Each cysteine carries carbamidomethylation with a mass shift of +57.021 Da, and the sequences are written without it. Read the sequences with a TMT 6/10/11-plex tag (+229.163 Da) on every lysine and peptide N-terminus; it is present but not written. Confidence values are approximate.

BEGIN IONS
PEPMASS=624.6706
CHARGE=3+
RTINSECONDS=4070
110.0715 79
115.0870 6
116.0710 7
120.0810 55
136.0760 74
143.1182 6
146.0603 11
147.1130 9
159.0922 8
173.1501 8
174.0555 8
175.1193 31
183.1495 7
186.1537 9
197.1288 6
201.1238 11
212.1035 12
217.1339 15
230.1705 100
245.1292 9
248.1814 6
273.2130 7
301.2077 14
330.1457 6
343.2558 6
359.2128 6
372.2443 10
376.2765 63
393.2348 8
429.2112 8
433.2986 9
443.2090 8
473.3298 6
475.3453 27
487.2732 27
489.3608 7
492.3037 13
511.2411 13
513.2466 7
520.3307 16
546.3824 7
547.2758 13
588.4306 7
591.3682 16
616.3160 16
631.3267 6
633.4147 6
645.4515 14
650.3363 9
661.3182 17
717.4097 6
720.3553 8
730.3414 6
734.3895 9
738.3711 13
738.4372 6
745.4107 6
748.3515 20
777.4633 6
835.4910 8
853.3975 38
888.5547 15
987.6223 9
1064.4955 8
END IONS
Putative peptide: YVMDDPNYGIVK
Reliability: 0.99
Competing matches: -
Error: -0.3 ppm; Backbone bonds with an ion: 9 of 11; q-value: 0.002; Taxon: Drosophila melanogaster; Measured neutral mass: 1870.990 Da; Order not fixed by the main ion series: M3-D4, P6-N7
Matched peaks: y1 +K = 376.2765, y2 +V = 475.3453, y3 +I = 588.4306, y4 +G = 645.4515, b1 +Y = 393.2348, b2 +V = 492.3037, b4 +MD = 738.3711, b5 +D = 853.3975, b7 +PN = 1064.4955, b4-H2O = 720.3553, immonium Y = 136.0760, intact tag = 230.1705

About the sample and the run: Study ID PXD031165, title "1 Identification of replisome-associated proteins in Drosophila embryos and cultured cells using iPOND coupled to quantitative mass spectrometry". The specimen is from Drosophila melanogaster. Experimental condition: extract: iPOND streptavidin pull-down of EdU-labelled nascent chromatin; multiplexed conditions: EdU pulse and thymidine chase replicates. Peptides were generated by digestion with trypsin. Precursor fragmentation: HCD.